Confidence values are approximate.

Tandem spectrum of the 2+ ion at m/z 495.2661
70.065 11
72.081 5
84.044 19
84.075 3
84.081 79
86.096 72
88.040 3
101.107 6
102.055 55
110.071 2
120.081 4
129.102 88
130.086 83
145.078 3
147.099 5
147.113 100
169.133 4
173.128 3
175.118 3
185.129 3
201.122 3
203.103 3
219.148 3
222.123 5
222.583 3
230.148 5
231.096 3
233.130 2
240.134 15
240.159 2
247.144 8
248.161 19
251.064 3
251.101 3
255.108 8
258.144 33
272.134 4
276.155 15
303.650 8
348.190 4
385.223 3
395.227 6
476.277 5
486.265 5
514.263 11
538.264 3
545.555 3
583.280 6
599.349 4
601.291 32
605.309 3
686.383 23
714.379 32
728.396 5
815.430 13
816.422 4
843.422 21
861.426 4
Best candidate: DRIESLEK
Conf.: almost certain
Close rivals: -
Mods: none; Formula: C41H72N12O16; Precursor mass error: -1.3 ppm; From protein: Cell division cycle 5-like protein (CDC5L, Q99459); Residues: 687-694; Taxon: Homo sapiens; Neutral mass: 988.518 Da
Ion assignments: 147.113 (y1), 276.155 (y2), 476.277 (y4), 605.309 (y5), 272.134 (b2), 385.223 (b3), 514.263 (b4), 601.291 (b5), 714.379 (b6), 843.422 (b7), 129.102 (y1-H2O), 130.086 (y1-NH3), 258.144 (y2-H2O), 255.108 (b2-NH3), 583.280 (b5-H2O), 88.040 (a1), 686.383 (a6), 815.430 (a7), 486.265 (p-H2O(2+)), 173.128 (int SL-CO), 201.122 (int SL), 84.044 (immonium E-H2O), 84.081 (immonium K-NH3), 86.096 (immonium L/I), 101.107 (immonium K), 102.055 (immonium E)

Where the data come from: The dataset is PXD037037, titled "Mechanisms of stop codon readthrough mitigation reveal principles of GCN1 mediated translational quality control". Species listed for the study: Caenorhabditis elegans and Homo sapiens. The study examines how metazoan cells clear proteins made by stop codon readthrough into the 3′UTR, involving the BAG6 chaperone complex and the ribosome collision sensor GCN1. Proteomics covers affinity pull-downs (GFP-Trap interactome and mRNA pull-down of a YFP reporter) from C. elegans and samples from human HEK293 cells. Peptides were produced with trypsin as the protease. Mass spectrometer: Q Exactive HF. Fragmentation method: HCD.